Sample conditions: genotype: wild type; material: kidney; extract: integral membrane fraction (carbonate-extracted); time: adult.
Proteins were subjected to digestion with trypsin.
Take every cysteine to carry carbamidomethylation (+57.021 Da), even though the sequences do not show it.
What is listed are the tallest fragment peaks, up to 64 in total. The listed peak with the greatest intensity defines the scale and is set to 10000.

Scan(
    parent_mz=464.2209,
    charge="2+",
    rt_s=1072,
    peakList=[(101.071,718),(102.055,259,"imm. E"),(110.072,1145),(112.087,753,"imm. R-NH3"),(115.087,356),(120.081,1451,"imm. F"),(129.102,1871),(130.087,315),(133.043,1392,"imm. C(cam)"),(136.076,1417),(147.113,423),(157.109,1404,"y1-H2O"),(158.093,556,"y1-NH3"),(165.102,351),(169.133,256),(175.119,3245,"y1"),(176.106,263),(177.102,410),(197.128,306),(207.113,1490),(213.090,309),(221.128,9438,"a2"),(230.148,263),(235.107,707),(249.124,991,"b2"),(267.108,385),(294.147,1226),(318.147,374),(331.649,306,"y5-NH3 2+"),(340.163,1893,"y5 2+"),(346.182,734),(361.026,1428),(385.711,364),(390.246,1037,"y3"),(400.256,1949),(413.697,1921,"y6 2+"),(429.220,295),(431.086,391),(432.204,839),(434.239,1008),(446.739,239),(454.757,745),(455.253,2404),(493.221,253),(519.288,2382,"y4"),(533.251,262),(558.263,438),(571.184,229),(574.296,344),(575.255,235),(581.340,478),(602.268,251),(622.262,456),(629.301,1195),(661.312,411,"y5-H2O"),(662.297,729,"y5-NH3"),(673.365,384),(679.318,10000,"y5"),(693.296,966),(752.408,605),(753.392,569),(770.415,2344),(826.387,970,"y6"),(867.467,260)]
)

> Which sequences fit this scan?
TFCESKR
Chance of being right: 99%
Likely also present: RPVVEGNR (2+, m/z 463.76): y3 = 346.182, y5 = 574.296, b5 = 581.340, y6 = 673.365, b7 = 752.408, y7 = 770.415